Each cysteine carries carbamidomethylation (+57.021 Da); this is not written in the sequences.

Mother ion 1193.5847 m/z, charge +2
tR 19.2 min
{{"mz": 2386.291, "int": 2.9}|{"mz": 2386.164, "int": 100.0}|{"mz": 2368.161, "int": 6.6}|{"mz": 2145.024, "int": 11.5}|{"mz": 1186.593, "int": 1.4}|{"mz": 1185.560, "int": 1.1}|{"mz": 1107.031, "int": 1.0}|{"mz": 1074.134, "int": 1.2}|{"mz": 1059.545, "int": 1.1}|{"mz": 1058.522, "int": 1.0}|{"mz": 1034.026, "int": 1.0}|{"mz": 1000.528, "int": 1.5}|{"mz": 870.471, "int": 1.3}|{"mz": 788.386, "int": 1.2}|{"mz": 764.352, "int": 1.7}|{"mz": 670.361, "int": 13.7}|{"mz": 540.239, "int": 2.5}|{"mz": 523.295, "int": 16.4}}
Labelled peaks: {"p+": 2386.164, "y5+": 523.295, "y6+": 670.361, "y19+": 2145.024, "PGQQE internal": 540.239, "b7-NH3+": 764.352, "y8+": 870.471}
Putative IDs:
- QLPGQQELYQSDETVFPGPPR 60%
Neutral mass: 2385.155 Da

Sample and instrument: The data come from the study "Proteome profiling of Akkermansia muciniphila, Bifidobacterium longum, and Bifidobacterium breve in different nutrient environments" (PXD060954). Taxonomy: Akkermansia muciniphila ATCC BAA-835. The sample: strain: ATCC BAA-835; treatment: monoculture; medium: BHI base medium; material: cell pellet; time: 24 h. enzyme=trypsin. Instrument used: timsTOF Pro.